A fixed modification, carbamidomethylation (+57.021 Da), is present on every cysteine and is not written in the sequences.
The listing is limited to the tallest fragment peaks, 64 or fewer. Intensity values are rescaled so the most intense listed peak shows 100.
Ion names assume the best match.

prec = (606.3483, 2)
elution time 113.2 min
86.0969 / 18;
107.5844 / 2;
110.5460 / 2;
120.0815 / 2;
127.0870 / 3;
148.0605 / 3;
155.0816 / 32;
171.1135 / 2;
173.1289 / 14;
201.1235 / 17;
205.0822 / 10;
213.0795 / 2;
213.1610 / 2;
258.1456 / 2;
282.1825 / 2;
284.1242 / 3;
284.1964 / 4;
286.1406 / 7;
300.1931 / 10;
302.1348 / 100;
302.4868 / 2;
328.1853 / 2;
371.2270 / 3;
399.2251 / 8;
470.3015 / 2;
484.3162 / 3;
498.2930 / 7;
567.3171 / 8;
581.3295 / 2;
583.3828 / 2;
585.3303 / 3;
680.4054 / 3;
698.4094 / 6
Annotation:
148.0605,y_1
205.0822,y_2
302.1348,y_3
201.1235,b_2
300.1931,b_3
585.3303,b_6
698.4094,b_7
284.1242,y_3-H2O
282.1825,b_3-H2O
567.3171,b_6-H2O
680.4054,b_7-H2O
173.1289,a_2
127.0870,internal-PG-CO
155.0816,internal-PG
171.1135,internal-GI
213.1610,internal-LV
284.1964,internal-GIL
286.1406,internal-LDG
328.1853,internal-VLD
399.2251,internal-LDGI
86.0969,imm L/I
Ranked matches:
1. SLVLDGILVPGE [0.99]
Elemental formula: C55H94N12O18 | Theoretical neutral mass: 1210.6809 Da | Matched intensity: 89% | Bond coverage: 7 of 11 | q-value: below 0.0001 | Observed mass: 1210.682 Da | Residues whose order the peaks leave open: S1-L2, L4-G6, L8-V9

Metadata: The sample analysed here came from Microbacterium sp. Recorded for this sample: strain: HG3. Digestion: trypsin. Measurements were performed with Q Exactive HF as the instrument.